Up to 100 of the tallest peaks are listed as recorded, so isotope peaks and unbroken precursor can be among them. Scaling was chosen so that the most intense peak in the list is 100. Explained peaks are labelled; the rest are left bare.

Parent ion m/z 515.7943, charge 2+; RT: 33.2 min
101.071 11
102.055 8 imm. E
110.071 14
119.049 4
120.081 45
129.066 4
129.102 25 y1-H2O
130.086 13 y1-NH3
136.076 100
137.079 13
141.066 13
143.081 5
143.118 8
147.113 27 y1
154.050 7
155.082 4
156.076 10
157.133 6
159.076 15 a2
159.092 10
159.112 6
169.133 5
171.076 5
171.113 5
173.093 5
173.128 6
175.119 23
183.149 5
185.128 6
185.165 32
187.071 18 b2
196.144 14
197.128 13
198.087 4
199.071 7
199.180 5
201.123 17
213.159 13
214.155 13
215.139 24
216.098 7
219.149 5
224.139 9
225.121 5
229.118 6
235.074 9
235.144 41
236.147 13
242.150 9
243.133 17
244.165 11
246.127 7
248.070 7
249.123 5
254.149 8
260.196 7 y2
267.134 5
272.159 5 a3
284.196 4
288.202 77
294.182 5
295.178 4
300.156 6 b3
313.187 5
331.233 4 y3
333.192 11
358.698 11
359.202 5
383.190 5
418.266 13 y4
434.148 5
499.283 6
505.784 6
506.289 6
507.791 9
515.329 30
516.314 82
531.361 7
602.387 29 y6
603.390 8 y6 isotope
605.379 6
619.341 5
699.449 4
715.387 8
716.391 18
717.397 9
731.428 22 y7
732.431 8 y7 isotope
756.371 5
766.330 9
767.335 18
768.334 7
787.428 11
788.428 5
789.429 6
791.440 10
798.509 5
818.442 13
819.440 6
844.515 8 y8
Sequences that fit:
  ADLEAISALK (almost certain)
Mods: none
Elemental formula: C45H79N11O16
Monoisotopic mass: 1029.5706 Da
Precursor error: +3.3 ppm
Matched intensity: 17%
Cleavages seen: 7 of 9

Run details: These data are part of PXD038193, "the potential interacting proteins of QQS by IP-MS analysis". This sample is of Arabidopsis thaliana origin. Sample conditions: material: anthers; time: flower stage 12-15; genotype: QQS overexpression (35S:QQS-Flag); extract: anti-FLAG immunoprecipitation. Enzyme: trypsin. Run on LTQ, fragmented with HCD.